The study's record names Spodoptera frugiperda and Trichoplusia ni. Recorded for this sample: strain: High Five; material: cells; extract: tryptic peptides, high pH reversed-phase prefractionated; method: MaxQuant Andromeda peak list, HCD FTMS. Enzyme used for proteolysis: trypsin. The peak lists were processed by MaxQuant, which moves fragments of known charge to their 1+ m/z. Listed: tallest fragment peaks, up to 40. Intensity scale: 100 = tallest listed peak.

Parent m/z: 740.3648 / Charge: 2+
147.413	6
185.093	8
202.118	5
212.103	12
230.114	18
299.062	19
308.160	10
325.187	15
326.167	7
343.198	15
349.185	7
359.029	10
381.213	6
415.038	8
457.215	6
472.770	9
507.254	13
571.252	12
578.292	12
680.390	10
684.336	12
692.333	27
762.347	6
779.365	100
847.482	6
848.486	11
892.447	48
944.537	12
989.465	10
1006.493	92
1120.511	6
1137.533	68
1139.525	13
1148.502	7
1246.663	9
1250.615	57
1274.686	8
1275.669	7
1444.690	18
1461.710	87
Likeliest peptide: QTLMNLSNASASSR, probability 0.99
Molecular formula: C58H102N20O23S
Explained intensity: 66%
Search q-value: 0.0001
Protein match: Condensin complex subunit 1 (LOC113499036, A0A7E5W3F9)
Residues: 941-954
Protein's organism: Trichoplusia ni
Measured neutral mass: 1478.715 Da
Residues whose order the peaks leave open: Q1-T2, S10-A11, S12-R14
Fragment annotation: 349.185 (y3), 507.254 (y5), 578.292 (y6), 692.333 (y7), 779.365 (y8), 892.447 (y9), 1006.493 (y10), 1137.533 (y11), 1250.615 (y12), 230.114 (b2), 343.198 (b3), 989.465 (y10-NH3), 1120.511 (y11-NH3), 212.103 (b2-H2O), 325.187 (b3-H2O), 457.215 (b4-NH3), 571.252 (b5-NH3), 684.336 (b6-NH3), 202.118 (a2)